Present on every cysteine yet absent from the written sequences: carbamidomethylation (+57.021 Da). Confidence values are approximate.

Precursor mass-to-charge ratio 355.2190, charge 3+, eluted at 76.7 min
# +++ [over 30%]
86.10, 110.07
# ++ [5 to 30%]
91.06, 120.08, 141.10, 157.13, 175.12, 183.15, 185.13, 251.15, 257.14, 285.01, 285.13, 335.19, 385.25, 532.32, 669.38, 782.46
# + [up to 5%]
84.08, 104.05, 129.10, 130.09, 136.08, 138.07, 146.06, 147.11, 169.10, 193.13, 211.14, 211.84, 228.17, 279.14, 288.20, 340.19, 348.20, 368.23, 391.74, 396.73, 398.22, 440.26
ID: IAPIHFPIR (0.50); or IAPLHFPIR (0.50)
Precursor neutral mass: 1062.635 Da
Fragment assignments (top candidate): y(1) = 175.12, y(2) = 288.20, y(3) = 385.25, y(3)++ = 193.13, y(5) = 669.38, y(5)++ = 335.19, y(6) = 782.46, y(6)++ = 391.74, y(7)++ = 440.26, b(2) = 185.13, b(5) = 532.32, y(3)-NH3 = 368.23, a(2) = 157.13, internal AP-CO = 141.10, internal AP = 169.10, internal PI-CO = 183.15, internal PI = 211.14, internal IH = 251.15, internal HF-CO = 257.14, internal HF = 285.13, internal PIH = 348.20, internal IHF = 398.22, immonium L/I = 86.10, immonium H = 110.07, immonium F = 120.08

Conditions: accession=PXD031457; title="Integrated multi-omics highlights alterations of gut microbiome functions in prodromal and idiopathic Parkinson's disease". Sample conditions: organism: human gut metagenome; material: feces. Digested with trypsin. The experiment used Q Exactive HF as its mass spectrometer.